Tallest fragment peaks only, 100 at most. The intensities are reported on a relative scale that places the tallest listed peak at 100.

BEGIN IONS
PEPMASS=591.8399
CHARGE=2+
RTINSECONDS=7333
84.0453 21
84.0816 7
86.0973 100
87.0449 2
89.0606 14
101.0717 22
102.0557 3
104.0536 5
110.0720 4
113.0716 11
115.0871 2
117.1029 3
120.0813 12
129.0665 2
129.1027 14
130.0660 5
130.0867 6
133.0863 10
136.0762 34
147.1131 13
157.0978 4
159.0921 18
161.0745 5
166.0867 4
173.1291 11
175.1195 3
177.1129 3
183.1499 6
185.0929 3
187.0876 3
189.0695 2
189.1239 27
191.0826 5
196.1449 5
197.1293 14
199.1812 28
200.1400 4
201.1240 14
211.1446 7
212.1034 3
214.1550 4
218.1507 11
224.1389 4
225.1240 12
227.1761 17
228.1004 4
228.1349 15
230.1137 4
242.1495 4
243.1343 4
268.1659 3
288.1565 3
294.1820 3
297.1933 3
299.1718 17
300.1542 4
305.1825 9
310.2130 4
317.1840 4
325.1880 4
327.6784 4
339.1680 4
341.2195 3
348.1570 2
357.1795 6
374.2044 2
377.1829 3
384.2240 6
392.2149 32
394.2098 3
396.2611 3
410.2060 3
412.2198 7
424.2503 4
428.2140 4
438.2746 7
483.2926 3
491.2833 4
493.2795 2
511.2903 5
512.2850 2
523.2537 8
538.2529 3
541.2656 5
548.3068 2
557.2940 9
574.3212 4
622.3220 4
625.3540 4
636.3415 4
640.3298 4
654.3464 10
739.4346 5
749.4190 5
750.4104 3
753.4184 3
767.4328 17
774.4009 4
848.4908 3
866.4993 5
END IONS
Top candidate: LLESGGPLVQLG
Estimated probability: 99%
Modified residues: none | Error: -0.3 ppm | Matched intensity: 40% | Cleavages seen: 6 of 11 | Precursor neutral mass: 1181.665 Da
Fragment matches: 84.0453 [E-H2O immonium], 86.0973 [L/I immonium], 101.0717 [Q immonium], 102.0557 [E immonium], 189.1239 [y(2)], 199.1812 [a(2)], 212.1034 [int. GGP], 227.1761 [b(2)], 268.1659 [int. GPL], 299.1718 [y(3)-H2O], 300.1542 [y(3)-NH3], 310.2130 [int. PLV], 317.1840 [y(3)], 325.1880 [int. GGPL], 341.2195 [int. LVQ], 438.2746 [int. PLVQ], 557.2940 [b(6)], 636.3415 [b(7)-H2O], 654.3464 [b(7)], 739.4346 [a(8)], 749.4190 [b(8)-H2O], 767.4328 [b(8)], 848.4908 [b(9)-H2O], 866.4993 [b(9)]

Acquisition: Digest: trypsin. Run on Q Exactive HF, fragmented with HCD.